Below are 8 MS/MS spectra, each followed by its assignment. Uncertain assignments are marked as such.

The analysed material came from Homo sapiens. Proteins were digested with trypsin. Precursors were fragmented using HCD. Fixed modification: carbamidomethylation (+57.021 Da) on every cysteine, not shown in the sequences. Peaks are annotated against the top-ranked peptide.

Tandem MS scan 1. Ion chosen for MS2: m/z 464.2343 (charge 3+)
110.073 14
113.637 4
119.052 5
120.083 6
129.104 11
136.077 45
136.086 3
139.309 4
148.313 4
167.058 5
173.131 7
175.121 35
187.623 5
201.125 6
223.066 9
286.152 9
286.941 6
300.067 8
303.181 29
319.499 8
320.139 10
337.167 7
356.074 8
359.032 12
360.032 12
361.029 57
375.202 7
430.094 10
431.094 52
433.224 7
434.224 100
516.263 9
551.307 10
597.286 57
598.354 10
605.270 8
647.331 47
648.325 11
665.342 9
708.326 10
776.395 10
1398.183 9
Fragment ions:
ion	m/z
y1 +R	175.121
y2 +Q	303.181
y3 +M	434.224
y4 +Y	597.286
b3 +QAH	337.167
b5 +LT	551.307
b6 +N	665.342
y2-NH3	286.152
y5-NH3	708.326
b3-NH3	320.139
b4-NH3	433.224
b6-H2O	647.331
b6-NH3	648.325
H immonium	110.073
Y immonium	136.077
Ranked matches: {"QAHLTNQYMQR isolated at M+1": "90%"}

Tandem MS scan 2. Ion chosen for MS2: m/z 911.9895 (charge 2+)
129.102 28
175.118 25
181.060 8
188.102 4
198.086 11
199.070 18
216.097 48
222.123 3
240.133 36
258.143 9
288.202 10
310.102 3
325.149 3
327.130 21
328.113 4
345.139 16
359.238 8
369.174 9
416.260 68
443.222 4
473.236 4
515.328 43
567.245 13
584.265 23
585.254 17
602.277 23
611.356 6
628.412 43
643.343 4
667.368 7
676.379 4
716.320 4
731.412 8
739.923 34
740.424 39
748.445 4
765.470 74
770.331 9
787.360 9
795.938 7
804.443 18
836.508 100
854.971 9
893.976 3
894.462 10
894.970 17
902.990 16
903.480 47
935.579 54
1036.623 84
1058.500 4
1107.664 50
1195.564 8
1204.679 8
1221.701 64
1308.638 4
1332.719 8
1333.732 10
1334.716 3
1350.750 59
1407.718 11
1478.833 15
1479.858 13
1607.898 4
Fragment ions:
ion	m/z
y1 +R	175.118
y2 +L	288.202
y3 +A	359.238
y4 +G	416.260
y5 +V	515.328
y6 +L	628.412
y7 +H	765.470
y8 +A	836.508
y9 +V	935.579
y10 +T	1036.623
y11 +A	1107.664
y12 +N	1221.701
y12 2+	611.356
y13 +E	1350.750
y14 +K	1478.833
y14 2+	739.923
y15 +E	1607.898
y15 2+	804.443
y16 2+ +T	854.971
b2 +NT	216.097
b3 +E	345.139
b4 +K	473.236
b5 +E	602.277
b6 +N	716.320
b7 +A	787.360
b10 +TVA	1058.500
b11 +H	1195.564
b12 +L	1308.638
b13 +V	1407.718
y7-NH3	748.445
y12-NH3	1204.679
y13-H2O	1332.719
y13-NH3	1333.732
y13-NH3 2+	667.368
y14-NH3 2+	731.412
y15-NH3 2+	795.938
b2-H2O	198.086
b2-NH3	199.070
b3-H2O	327.130
b3-NH3	328.113
b5-H2O	584.265
b5-NH3	585.254
b7-NH3	770.331
a2	188.102
precursor-H2O 2+	902.990
precursor-NH3 2+	903.480
internal EK-H2O	240.133
internal EK	258.143
internal KENA	443.222
y14 2+ M+1	740.424
Ranked matches: {"NTEKENATVAHLVGALR": "99%"}

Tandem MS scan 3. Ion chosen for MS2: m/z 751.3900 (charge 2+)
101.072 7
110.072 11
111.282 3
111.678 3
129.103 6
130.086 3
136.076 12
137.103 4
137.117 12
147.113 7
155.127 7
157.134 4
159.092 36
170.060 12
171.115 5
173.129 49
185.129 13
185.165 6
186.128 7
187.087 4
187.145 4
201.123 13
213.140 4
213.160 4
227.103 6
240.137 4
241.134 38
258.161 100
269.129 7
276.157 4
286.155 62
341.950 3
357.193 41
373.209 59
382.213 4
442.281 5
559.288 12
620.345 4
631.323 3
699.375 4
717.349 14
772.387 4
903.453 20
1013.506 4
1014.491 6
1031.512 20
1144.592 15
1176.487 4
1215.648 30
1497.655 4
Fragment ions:
ion	m/z
y1 +K	147.113
y2 +E	276.157
y3 +P	373.209
y4 +W	559.288
y6 +SA	717.349
y8 +SV	903.453
y9 +Q	1031.512
y10 +I	1144.592
y11 +A	1215.648
b2 +WV	286.155
b3 +A	357.193
y1-H2O	129.103
y1-NH3	130.086
y9-H2O	1013.506
y9-NH3	1014.491
a2	258.161
internal AI-CO	157.134
internal VA	171.115
internal AI	185.129
internal PE	227.103
Q immonium	101.072
W immonium	159.092
Ranked matches: {"WVAIQSVSAWPEK isolated at M+1": "90%"}

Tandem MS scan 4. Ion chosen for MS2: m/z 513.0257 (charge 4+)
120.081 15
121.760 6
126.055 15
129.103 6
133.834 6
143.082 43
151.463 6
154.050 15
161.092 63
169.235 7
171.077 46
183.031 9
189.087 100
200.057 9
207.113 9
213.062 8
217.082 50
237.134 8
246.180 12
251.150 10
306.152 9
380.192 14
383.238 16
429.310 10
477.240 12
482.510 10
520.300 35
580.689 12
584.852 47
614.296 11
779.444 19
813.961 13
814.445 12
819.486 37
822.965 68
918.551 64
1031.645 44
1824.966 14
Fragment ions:
ion	m/z
y2 +VK	246.180
y3 +H	383.238
y4 +H	520.300
y7 +SLV	819.486
y8 +V	918.551
y9 +I	1031.645
y10 2+ +H	584.852
y13 2+ +FIQ(+0.98)	779.444
y14 2+ +S	822.965
b2 +ST	189.087
y1-H2O	129.103
y14-H2O 2+	813.961
y14-NH3 2+	814.445
b2-H2O	171.077
a2	161.092
internal SE	217.082
internal VH	237.134
internal HI	251.150
internal IQ(+0.98)H	380.192
F immonium	120.081
Ranked matches: {"STSESFIQ(+0.98)HIVSLVHHVK": "99%"}

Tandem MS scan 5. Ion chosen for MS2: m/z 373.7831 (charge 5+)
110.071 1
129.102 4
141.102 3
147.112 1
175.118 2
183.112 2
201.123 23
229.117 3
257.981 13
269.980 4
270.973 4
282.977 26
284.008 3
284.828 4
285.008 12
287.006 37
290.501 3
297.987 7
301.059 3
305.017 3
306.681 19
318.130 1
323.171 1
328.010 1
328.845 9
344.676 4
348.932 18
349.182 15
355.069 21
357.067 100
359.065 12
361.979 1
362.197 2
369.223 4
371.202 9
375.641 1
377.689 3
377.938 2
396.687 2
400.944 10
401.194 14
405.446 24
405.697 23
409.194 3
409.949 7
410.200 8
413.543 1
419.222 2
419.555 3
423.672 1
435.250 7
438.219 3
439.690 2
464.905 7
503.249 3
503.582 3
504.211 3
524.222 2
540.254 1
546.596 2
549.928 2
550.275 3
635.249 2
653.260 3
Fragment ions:
ion	m/z
y1 +R	175.118
y3 +PP	369.223
y5 2+ +SR	306.681
y6 2+ +E	371.202
y7 2+ +K	435.250
y7 3+	290.501
y8 3+ +D	328.845
y9 2+ +D	550.275
y10 3+ +R	419.222
y11 3+ +H	464.905
y12 3+ +D	503.249
b2 +DL	229.117
y6-H2O 2+	362.197
a2	201.123
H immonium	110.071
y12 3+ M+1	503.582
Ranked matches: {"DLEDHRDDKESRPPR": "99%"}

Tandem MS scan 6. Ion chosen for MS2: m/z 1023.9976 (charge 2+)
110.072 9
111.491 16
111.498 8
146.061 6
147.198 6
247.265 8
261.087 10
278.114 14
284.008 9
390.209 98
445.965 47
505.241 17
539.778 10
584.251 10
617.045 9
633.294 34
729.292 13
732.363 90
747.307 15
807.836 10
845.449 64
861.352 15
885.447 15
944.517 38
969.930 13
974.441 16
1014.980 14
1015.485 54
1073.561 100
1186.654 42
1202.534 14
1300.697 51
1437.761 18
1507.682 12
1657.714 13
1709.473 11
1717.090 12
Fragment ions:
ion	m/z
y4	390.209
y5 +D	505.241
y6 +Q	633.294
y7 +V	732.363
y8 +I	845.449
y9 +V	944.517
y10 +E	1073.561
y11 +I	1186.654
y12 +N	1300.697
y13 +H	1437.761
y17 2+	885.447
b2 +NY	278.114
b7	747.307
b8 +N	861.352
b9 +I	974.441
b11 +EV	1202.534
b2-NH3	261.087
b7-H2O	729.292
precursor-H2O 2+	1014.980
precursor-NH3 2+	1015.485
H immonium	110.072
Ranked matches: {"NYSSGTHNIEVIVQDSAGR": "99%"}

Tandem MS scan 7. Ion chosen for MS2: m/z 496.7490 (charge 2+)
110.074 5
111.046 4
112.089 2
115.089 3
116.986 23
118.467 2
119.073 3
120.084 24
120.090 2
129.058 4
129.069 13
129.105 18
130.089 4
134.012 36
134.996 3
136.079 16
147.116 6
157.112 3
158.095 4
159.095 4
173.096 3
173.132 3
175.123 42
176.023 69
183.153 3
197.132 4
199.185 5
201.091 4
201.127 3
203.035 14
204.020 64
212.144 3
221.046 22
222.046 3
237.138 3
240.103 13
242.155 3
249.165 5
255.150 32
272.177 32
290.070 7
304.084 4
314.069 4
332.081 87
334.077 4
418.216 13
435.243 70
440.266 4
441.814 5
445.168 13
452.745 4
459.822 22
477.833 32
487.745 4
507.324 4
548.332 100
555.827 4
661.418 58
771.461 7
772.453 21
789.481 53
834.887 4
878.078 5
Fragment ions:
ion	m/z
y2 +PR	272.177
y3 +Y	435.243
y1-NH3	158.095
y2-NH3	255.150
y3-NH3	418.216
precursor-H2O 2+	487.745
Y immonium	136.079
Ranked matches: {"(+43.01)-CQIIYPR": "80%"}

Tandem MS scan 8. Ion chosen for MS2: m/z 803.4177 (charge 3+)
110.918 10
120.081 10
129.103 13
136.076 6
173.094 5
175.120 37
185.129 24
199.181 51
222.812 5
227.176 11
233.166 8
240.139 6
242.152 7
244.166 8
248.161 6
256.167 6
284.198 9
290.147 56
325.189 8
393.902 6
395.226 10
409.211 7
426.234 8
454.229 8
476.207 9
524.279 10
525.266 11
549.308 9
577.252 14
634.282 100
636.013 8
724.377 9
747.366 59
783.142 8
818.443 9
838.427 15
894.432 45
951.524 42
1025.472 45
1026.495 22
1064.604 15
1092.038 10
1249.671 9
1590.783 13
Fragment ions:
ion	m/z
y1 +R	175.120
y2 +D	290.147
y4 +AD	476.207
y5 +T	577.252
y6 +G	634.282
y7 +I	747.366
y8 +F	894.432
y9 +M	1025.472
y14	1590.783
b2 +LL	227.176
b3 +G	284.198
b7	818.443
a2	199.181
internal TA	173.094
internal LQ	242.152
internal PIN	325.189
F immonium	120.081
Y immonium	136.076
Ranked matches: {"LLGYNEKPINLQMFIGTADDR": "99%"}